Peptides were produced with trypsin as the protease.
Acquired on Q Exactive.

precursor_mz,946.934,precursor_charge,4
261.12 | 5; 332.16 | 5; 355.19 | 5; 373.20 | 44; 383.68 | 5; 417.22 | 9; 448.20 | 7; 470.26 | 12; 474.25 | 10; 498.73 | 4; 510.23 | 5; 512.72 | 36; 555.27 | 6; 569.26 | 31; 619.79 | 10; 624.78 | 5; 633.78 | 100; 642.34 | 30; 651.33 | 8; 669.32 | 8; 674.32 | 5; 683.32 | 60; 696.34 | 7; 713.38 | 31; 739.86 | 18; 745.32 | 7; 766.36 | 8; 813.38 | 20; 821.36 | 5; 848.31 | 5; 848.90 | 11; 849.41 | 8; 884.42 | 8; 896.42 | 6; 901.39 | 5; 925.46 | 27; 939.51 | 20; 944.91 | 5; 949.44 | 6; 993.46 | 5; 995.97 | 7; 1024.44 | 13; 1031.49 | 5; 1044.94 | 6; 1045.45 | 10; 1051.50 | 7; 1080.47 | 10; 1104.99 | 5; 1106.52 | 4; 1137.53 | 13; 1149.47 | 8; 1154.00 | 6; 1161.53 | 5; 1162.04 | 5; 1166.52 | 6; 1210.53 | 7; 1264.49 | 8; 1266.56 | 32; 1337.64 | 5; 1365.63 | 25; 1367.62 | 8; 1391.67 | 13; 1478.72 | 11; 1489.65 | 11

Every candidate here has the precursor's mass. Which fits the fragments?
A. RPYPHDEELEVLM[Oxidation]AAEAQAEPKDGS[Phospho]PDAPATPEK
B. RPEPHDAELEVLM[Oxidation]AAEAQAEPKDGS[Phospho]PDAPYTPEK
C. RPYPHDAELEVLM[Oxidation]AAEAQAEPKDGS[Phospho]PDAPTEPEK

Candidate A. The b and y ions that match come to 33 for A, 2 for B and 7 for C.

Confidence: very strong
Marked peaks: 633.78 -> b10^2; 683.32 -> b11^2; 373.20 -> y3; 512.72 -> b8^2; 1266.56 -> b10; 569.26 -> b9^2; 713.38 -> y7; 642.34 -> y6; 925.46 -> y9; 1365.63 -> b11; 813.38 -> b13^2; 739.86 -> b12^2; 1137.53 -> b9; 1391.67 -> y14-H3PO4; 1024.44 -> b8; 1478.72 -> b12; 848.90 -> b14^2; 1489.65 -> y14; 1080.47 -> y21^2; 1045.45 -> y29^3; 474.25 -> y4; 417.22 -> b3; 1149.47 -> y11; 766.36 -> b6; 651.33 -> b5; 884.42 -> b15^2; 1264.49 -> y12; 696.34 -> y14-H3PO4^2; 448.20 -> b7^2; 1051.50 -> y11-H3PO4; 745.32 -> y14^2; 1210.53 -> y23^2; 995.97 -> y20-H3PO4^2; 1154.00 -> y22^2; 1044.94 -> y20^2; 1166.52 -> y12-H3PO4; 1031.49 -> y21-H3PO4^2; 1104.99 -> y22-H3PO4^2; 261.12 -> int(LM[Oxidation]); 674.32 -> b11-H2O^2; 624.78 -> b10-H2O^2; 1337.64 -> a11; 355.19 -> y3-H2O; 383.68 -> b6^2; 944.91 -> y18^2; 332.16 -> int(LM[Oxidation]A)